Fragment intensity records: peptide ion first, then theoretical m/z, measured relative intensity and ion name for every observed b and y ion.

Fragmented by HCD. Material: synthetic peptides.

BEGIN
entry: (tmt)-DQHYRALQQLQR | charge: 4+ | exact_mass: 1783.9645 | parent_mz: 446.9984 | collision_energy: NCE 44
175.119, 5298 (y1); 303.178, 2700 (y2);
305.661, 1000 (b3 2+); 310.498, 1100 (b5 3+);
334.177, 200 (b6 3+); 345.197, 10000 (b1);
371.872, 100 (b7 3+); 387.193, 400 (b4 2+);
416.262, 2300 (y3); 465.243, 3101 (b5 2+);
473.256, 3201 (b2); 500.762, 1200 (b6 2+);
506.804, 100 (y8 2+); 544.320, 1200 (y4);
557.304, 700 (b7 2+); 588.336, 400 (y9 2+);
610.315, 1100 (b3); 621.333, 700 (b8 2+);
672.379, 200 (y5); 773.378, 300 (b4);
785.463, 100 (y6); 856.500, 200 (y7)
END

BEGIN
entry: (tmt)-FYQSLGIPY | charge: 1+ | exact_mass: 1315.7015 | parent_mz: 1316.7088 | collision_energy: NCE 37
279.134, 700 (y2); 377.239, 4600 (b1);
540.302, 3799 (b2); 668.361, 6001 (b3);
755.393, 7300 (b4); 868.477, 4199 (b5);
925.498, 10000 (b6); 1038.582, 600 (b7)
END

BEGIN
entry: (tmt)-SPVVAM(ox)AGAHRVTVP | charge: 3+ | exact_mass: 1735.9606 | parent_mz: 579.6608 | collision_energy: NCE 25
116.071, 5625 (y1); 215.139, 1250 (y2);
317.202, 312 (b1); 418.741, 312 (y8 2+);
454.259, 625 (y9 2+); 513.323, 937 (b3);
563.295, 937 (y11 2+); 583.813, 625 (b10 2+);
612.392, 1562 (b4); 661.864, 625 (b11 2+);
683.429, 1562 (b5); 708.415, 1250 (y6);
711.398, 1250 (b12 2+); 761.922, 4375 (b13 2+);
779.452, 1562 (y7); 811.456, 10000 (b14 2+);
836.474, 1562 (y8); 907.511, 937 (y9)
END

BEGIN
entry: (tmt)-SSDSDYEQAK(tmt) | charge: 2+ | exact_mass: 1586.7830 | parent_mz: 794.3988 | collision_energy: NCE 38
317.202, 3101 (b1); 376.276, 6802 (y1);
447.313, 3401 (y2); 519.261, 9302 (b3);
575.371, 3999 (y3); 606.293, 1899 (b4);
704.414, 1801 (y4); 721.320, 10000 (b5);
867.477, 5698 (y5); 884.383, 2300 (b6);
1013.426, 3101 (b7); 1069.536, 3601 (y7);
1141.485, 2200 (b8)
END

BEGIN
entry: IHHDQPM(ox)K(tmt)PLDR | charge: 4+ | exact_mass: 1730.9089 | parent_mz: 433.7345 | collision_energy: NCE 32
175.119, 5000 (y1); 250.645, 1899 (y4 2+);
251.150, 2600 (b2); 252.122, 700 (b4 2+);
290.146, 700 (y2); 316.151, 2200 (b5 2+);
364.677, 1100 (b6 2+); 367.881, 1700 (y7 3+);
388.209, 1300 (b3); 403.230, 1100 (y3);
429.274, 6201 (y5 2+); 438.195, 300 (b7 2+);
494.596, 1100 (y10 3+); 500.283, 10000 (y4);
502.792, 2100 (y6 2+); 540.282, 1300 (y11 3+);
551.318, 4800 (y7 2+); 615.347, 800 (y8 2+);
631.295, 2600 (b5); 672.861, 900 (y9 2+)
END

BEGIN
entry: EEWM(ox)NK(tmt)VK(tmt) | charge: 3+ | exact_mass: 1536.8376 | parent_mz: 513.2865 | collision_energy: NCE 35
259.092, 800 (b2); 376.276, 5601 (y1);
416.805, 3401 (y3 2+); 445.172, 300 (b3);
473.826, 10000 (y4 2+); 475.344, 4800 (y2);
547.344, 4399 (y5 2+); 640.383, 1700 (y6 2+)
END